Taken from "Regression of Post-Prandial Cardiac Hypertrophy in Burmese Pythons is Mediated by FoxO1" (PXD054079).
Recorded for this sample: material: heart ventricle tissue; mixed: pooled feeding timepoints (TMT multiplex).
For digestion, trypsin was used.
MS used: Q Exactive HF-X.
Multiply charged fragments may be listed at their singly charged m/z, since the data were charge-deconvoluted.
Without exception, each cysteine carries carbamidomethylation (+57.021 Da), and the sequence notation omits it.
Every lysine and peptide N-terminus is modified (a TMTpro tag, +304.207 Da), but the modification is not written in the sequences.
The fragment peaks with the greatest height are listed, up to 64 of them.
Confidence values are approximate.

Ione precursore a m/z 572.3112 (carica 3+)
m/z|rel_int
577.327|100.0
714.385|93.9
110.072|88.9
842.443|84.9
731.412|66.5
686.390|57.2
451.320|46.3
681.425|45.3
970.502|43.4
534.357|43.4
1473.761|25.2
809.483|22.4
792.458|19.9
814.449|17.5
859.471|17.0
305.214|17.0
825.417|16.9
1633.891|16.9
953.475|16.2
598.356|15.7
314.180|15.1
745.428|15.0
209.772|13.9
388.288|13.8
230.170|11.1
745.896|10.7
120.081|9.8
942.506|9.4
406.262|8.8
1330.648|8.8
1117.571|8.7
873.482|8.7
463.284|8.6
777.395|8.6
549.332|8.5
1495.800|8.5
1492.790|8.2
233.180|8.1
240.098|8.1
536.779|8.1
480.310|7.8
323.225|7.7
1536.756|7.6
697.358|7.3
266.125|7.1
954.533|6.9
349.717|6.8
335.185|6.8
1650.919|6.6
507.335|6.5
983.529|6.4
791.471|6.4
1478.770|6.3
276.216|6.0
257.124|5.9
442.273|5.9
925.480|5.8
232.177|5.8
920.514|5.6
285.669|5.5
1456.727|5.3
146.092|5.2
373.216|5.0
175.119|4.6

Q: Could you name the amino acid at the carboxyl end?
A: Lysine, i.e. K.

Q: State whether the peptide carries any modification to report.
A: Yes. Modification entry: oxidation on M8.

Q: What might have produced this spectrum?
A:
#1 TGNHQQFM(ox)K - 99%

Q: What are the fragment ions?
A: 110.07 imm(H), 120.08 imm(F), 257.12 int(QQ), 266.13 int(HQ), 305.21 tag ion, 373.22 y3++, 406.26 b1, 451.32 y1, 463.28 b2, 534.36 y2-CH4SO, 549.33 a3, 577.33 b3, 598.36 y2, 681.43 y3-CH4SO, 686.39 a4, 697.36 b4-NH3, 714.39 b4, 745.43 y3, 809.48 y4-CH4SO, 814.45 a5, 825.42 b5-NH3, 842.44 b5, 873.48 y4, 942.51 a6, 953.48 b6-NH3, 970.50 b6, 1117.57 b7

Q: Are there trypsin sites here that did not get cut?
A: None.